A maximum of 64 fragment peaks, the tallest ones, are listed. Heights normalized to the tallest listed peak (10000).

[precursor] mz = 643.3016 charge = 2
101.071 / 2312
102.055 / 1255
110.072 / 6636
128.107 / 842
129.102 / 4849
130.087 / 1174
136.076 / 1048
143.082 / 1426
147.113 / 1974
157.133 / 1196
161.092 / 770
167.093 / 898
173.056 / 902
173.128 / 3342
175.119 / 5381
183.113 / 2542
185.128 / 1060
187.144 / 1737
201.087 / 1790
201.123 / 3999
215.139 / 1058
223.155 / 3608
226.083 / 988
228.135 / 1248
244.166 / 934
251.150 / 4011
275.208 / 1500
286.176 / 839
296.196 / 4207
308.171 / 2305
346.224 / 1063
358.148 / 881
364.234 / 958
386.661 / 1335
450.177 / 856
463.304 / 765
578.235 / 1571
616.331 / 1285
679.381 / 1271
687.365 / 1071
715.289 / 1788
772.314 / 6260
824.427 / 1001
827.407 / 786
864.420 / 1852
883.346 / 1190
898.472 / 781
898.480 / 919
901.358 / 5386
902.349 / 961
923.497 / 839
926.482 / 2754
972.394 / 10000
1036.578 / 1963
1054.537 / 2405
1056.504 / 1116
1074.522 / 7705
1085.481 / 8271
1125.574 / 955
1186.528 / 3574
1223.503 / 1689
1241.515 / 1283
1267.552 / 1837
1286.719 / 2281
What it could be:
- VTLAEGHQC(+57.02)DR [secure, 99%]
Formula: C51H84N18O19S; Calculated mass: 1284.5881 Da; Error: +0.4 ppm; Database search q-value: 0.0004; From protein: von Willebrand factor A domain-containing protein 5B2 (Vwa5b2, Q3UR50); Residues the ladder does not order: C9-D10
Explained peaks: 175.119 -> y1, 450.177 -> y3, 578.235 -> y4, 715.289 -> y5, 358.148 -> y5^2, 772.314 -> y6, 386.661 -> y6^2, 901.358 -> y7, 972.394 -> y8, 1085.481 -> y9, 1186.528 -> y10, 201.123 -> b2, 883.346 -> y7-H2O, 183.113 -> b2-H2O, 296.196 -> b3-H2O, 173.128 -> a2, 157.133 -> internal LA-CO, 185.128 -> internal LA, 187.144 -> internal TL-CO, 201.087 -> internal AE, 215.139 -> internal TL, 286.176 -> internal TLA, 101.071 -> imm. Q, 102.055 -> imm. E, 110.072 -> imm. H

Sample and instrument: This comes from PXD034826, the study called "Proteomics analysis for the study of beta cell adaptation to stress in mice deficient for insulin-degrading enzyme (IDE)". This one is from Mus musculus. Conditions of this sample: strain: NOD; material: pancreatic islets. The proteins were cleaved with trypsin. Note that the instrument was timsTOF. Multiply charged fragments may be listed at their singly charged m/z, since the data were charge-deconvoluted.